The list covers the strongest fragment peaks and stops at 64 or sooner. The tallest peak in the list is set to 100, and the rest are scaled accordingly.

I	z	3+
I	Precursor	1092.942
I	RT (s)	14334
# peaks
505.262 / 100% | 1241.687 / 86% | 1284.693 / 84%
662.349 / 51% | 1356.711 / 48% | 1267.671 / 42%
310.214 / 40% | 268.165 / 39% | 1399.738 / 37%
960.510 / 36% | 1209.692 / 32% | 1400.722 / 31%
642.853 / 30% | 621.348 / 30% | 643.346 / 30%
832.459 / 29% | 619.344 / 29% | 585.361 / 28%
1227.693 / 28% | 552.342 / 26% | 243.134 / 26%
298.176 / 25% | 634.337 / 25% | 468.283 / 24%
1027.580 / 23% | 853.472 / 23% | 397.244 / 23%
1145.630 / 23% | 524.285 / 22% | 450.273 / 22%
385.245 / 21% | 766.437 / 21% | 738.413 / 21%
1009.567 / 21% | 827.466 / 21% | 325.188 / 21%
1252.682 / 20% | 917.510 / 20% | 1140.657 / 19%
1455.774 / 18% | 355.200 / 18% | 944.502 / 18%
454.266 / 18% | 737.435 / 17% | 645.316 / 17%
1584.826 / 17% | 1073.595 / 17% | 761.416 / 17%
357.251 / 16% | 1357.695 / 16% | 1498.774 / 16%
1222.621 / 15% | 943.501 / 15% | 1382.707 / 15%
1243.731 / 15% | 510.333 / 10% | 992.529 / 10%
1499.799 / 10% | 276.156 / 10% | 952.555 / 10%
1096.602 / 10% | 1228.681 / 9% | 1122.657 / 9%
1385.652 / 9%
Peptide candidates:
* ITAVTVNQSLLSPLVLEVDPNIQAVR[Deamidated]TQEK - 99%
PTMs: citrullination on R26 | Molecular formula: C144H246N38O48 | Intensity explained: 58% | Bonds covered: 15 of 29 | From protein: Keratin, type II cytoskeletal 8 (KRT8, P05787)
Ions assigned:
243.134  internal LE
268.165  b3-H2O
276.156  y2
298.176  internal LSP
310.214  internal PLV
325.188  internal PNI
357.251  a4
385.245  b4
397.244  internal SPLV
468.283  b5-H2O
505.262  y4
524.285  internal PNIQA
552.342  internal PLVLE
585.361  b6
634.337  y11-NH3++
642.853  y11++
645.316  y5-NH3
662.349  y5
761.416  y6
827.466  b8
832.459  y7
960.510  y8
1009.567  b10-H2O
1027.580  b10
1073.595  y9
1122.657  b11-H2O
1140.657  b11
1209.692  b12-H2O
1227.693  b12
1267.671  y11-NH3
1284.693  y11
1382.707  y12-NH3
1498.774  y13

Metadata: Sample species: Homo sapiens. The sample: material: colon mucosa biopsy (sigmoid); clinical group: healthy control; method: nanoLC C18, Q Exactive Plus, positive DDA, label-free. MS2 fragmentation method: HCD.